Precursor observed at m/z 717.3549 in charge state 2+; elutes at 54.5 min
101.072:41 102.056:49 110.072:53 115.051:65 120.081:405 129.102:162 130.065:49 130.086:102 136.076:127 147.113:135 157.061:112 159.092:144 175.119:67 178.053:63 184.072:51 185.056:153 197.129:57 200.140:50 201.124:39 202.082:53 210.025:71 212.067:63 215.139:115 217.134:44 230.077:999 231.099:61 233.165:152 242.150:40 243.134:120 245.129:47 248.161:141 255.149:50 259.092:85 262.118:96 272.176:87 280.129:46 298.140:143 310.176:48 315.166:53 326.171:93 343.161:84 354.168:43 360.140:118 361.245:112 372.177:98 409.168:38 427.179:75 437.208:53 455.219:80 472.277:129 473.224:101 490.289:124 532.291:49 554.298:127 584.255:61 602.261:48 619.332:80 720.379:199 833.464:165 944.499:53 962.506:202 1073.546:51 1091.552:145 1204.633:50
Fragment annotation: y1 = 147.11 | y2 = 248.16 | y3 = 361.25 | y4 = 490.29 | y5 = 619.33 | y6 = 720.38 | y7 = 833.46 | y8 = 962.51 | y9 = 1091.55 | y10 = 1204.63 | b2 = 230.08 | b3 = 343.16 | y1-H2O = 129.10 | y1-NH3 = 130.09 | y4-H2O = 472.28 | y8-H2O = 944.50 | y9-H2O = 1073.55 | b2-H2O = 212.07 | a2 = 202.08 | a3 = 315.17 | int(LT-H2O) = 197.13 | int(LT) = 215.14 | int(TE) = 231.10 | int(LE) = 243.13 | int(EE) = 259.09 | int(LEE-H2O) = 354.17 | int(TEE) = 360.14 | int(LEE) = 372.18 | int(EELT) = 473.22 | E immonium = 102.06
ID: NN(+0.98)LEELTEELTK, probability 50%; alternatively N(+0.98)NLEELTEELTK, probability 45%
The site of the modification is ambiguous.
Neutral mass: 1432.695 Da

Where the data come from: The sample was sourced from Homo sapiens. Sample details: material: ejaculated spermatozoa. Cleavage enzyme: trypsin. MS/MS fragmentation: HCD.